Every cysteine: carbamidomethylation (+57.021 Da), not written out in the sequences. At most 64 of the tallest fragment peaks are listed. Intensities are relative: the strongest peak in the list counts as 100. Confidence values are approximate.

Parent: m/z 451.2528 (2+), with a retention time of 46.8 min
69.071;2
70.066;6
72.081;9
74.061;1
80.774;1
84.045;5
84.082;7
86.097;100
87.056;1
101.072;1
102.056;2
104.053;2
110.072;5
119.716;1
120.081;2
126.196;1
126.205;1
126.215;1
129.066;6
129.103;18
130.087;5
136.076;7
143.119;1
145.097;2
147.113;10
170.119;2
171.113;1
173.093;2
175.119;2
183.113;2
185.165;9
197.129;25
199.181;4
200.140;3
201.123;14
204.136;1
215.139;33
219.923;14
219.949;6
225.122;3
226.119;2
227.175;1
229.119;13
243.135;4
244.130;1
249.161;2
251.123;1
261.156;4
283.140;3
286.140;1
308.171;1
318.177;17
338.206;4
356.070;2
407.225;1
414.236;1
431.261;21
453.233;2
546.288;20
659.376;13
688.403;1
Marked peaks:
147.113 → y1
261.156 → y2
318.177 → y3
431.261 → y4
546.288 → y5
659.376 → y6
243.135 → b2
129.103 → y1-H2O
130.087 → y1-NH3
244.130 → y2-NH3
414.236 → y4-NH3
225.122 → b2-H2O
338.206 → b3-H2O
453.233 → b4-H2O
102.056 → a1
215.139 → a2
143.119 → int LG-CO
171.113 → int LG
199.181 → int IL-CO
201.123 → int LD-CO
227.175 → int IL
229.119 → int LD
286.140 → int DLG
84.045 → Imm-E-H2O
84.082 → Imm-K-NH3
86.097 → Imm-L/I
87.056 → Imm-N
Peptide matches:
1) EILDLGNK	0.99
Modifications: none
Chemical formula: C39H68N10O14
Mass error: -0.7 ppm
Cleavages seen: 6 of 7
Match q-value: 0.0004

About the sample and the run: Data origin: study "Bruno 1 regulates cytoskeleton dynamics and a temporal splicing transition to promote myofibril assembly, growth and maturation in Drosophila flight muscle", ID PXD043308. The sample was taken from Drosophila melanogaster. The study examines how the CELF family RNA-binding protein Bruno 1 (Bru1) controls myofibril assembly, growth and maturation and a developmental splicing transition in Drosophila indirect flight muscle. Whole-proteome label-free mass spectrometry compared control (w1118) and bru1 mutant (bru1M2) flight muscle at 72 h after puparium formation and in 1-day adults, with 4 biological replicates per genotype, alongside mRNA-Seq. Digestion was done with trypsin. The spectra come from Q Exactive HF, and fragmentation was by HCD.